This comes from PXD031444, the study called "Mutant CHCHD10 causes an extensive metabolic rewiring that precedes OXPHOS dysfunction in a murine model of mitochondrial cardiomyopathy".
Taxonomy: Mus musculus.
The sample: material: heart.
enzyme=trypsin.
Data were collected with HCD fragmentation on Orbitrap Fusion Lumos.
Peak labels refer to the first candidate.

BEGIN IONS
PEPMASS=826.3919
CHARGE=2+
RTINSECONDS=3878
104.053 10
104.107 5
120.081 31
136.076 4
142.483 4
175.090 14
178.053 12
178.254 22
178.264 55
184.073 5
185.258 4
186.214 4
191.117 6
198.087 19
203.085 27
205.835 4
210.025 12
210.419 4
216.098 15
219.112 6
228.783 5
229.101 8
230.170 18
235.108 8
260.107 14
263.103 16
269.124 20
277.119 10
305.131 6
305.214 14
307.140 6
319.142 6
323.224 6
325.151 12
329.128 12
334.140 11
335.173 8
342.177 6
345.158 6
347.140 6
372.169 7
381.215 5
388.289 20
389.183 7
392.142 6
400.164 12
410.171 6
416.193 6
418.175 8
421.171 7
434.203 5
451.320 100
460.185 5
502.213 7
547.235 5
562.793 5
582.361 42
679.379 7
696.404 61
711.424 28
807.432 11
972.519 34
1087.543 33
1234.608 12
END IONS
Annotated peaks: 451.320: y1; 582.361: y2; 696.404: y3; 972.519: y5; 1087.543: y6; 1234.608: y7; 203.085: b2; 260.107: b3; 347.140: b4; 418.175: b5; 679.379: y3-NH3; 807.432: y4-H2O; 329.128: b4-H2O; 400.164: b5-H2O; 547.235: b6-H2O; 175.090: a2; 319.142: a4; 191.117: internal-AF-CO; 198.087: internal-AGS-H2O; 216.098: internal-AGS; 219.112: internal-AF; 235.108: internal-FD-CO; 263.103: internal-FD; 277.119: internal-FE; 334.140: internal-AFD; 410.171: internal-FDF; 421.171: internal-SAFD; 104.053: imm(M); 120.081: imm(F); 305.214: intact tag
Call: MAGSAFDFENMK[+304.2071], probability 0.99
Mods: a TMTpro tag on K12 | Chemical formula: C66[13C]7H111N15[15N]2O22S2 | Calculated monoisotopic mass: 1650.7707 Da | Precursor mass error: -0.9 ppm | Intensity explained: 63% | Backbone bonds with an ion: 9 of 11 | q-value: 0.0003 | Protein: Rab GDP dissociation inhibitor alpha (Gdi1, P50396) | Residues whose order the peaks leave open: M1-A2, F8-E9